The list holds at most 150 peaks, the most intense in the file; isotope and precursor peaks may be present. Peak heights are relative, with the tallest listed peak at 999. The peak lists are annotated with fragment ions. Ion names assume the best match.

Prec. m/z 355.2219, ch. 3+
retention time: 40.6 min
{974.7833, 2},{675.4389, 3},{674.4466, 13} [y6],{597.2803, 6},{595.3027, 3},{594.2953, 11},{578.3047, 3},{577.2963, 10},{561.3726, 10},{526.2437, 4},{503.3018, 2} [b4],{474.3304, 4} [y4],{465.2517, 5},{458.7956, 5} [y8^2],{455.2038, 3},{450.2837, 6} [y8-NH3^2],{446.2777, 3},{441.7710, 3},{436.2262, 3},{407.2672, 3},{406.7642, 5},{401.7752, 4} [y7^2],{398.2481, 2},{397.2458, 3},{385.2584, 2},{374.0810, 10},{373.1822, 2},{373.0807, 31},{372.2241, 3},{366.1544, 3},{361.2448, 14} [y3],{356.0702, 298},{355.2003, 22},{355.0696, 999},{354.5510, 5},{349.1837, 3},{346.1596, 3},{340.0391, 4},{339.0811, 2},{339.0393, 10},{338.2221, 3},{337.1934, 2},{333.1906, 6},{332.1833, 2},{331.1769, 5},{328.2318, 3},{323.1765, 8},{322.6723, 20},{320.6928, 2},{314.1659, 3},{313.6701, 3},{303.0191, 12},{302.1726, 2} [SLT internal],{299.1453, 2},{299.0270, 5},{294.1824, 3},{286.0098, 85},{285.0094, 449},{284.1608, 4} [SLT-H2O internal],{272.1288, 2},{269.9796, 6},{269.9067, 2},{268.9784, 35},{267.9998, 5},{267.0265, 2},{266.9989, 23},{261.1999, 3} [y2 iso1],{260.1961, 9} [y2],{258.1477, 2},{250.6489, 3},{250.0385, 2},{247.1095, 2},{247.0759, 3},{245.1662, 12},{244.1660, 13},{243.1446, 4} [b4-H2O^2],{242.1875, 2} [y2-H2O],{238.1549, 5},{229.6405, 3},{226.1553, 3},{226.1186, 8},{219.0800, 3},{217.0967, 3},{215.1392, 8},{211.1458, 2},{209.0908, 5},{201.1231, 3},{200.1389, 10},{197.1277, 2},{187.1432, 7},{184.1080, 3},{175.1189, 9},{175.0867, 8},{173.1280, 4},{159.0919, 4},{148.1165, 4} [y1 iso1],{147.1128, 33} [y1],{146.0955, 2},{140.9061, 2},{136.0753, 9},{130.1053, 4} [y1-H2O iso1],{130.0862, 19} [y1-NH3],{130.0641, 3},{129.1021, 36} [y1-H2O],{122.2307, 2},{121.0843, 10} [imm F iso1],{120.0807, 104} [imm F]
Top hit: FNKLSLTLK (0.99)
PTMs: none; Mass error: +0.1 ppm; Cleavages seen: 8 of 8

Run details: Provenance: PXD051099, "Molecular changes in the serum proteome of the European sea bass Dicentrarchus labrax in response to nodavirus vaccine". The sample was taken from Dicentrarchus labrax. The sample: material: blood serum. Digest: trypsin. Acquisition was done on Orbitrap Exploris 480.